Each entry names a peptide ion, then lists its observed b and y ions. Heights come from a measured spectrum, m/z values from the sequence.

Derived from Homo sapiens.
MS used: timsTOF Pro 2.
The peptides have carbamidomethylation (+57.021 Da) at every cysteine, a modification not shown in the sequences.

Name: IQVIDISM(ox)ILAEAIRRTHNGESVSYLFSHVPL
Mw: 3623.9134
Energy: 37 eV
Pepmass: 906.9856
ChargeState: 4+
ions:
- [242.1499, 98, "b(2)"]
- [341.2183, 100, "b(3)"]
- [454.3024, 52, "b(4)"]
- [569.3293, 69, "b(5)"]
- [699.3824, 69, "y(6)"]
- [1124.6151, 98, "b(20)++"]
- [1189.1365, 40, "b(21)++"]
- [1242.1432, 38, "y(22)++"]
- [1282.1866, 75, "b(23)++"]

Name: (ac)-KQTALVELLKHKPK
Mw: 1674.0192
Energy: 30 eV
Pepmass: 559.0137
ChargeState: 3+
ions:
- [244.1656, 49, "y(2)"]
- [299.1714, 79, "b(2)"]
- [400.2191, 29, "b(3)"]
- [471.2562, 13, "b(4)"]
- [509.3195, 50, "y(4)"]
- [546.3504, 82, "y(9)++"]
- [584.3402, 45, "b(5)"]
- [602.8925, 42, "y(10)++"]
- [637.4144, 27, "y(5)"]
- [638.4110, 47, "y(11)++"]
- [683.4086, 52, "b(6)"]
- [688.9348, 100, "y(12)++"]
- [716.4377, 25, "b(12)++"]
- [750.4985, 67, "y(6)"]
- [752.9641, 51, "y(13)++"]
- [812.4512, 65, "b(7)"]
- [863.5825, 95, "y(7)"]
- [925.5353, 13, "b(8)"]
- [992.6251, 26, "y(8)"]
- [1275.8147, 38, "y(11)"]

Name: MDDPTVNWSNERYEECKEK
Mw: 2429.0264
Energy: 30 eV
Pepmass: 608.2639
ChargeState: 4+
ions:
- [362.1017, 41, "b(3)"]
- [459.1544, 37, "b(4)"]
- [560.2021, 35, "b(5)"]
- [564.2810, 30, "y(4)"]
- [635.7902, 32, "y(9)++"]
- [659.2705, 48, "b(6)"]
- [692.8117, 26, "y(10)++"]
- [693.3236, 28, "y(5)"]
- [736.3278, 40, "y(11)++"]
- [773.3134, 24, "b(7)"]
- [822.3662, 19, "y(6)"]
- [829.3674, 38, "y(12)++"]
- [869.3623, 53, "b(14)++"]
- [886.3889, 100, "y(13)++"]
- [935.9230, 62, "y(14)++"]
- [986.4469, 16, "y(15)++"]
- [1034.9733, 35, "y(16)++"]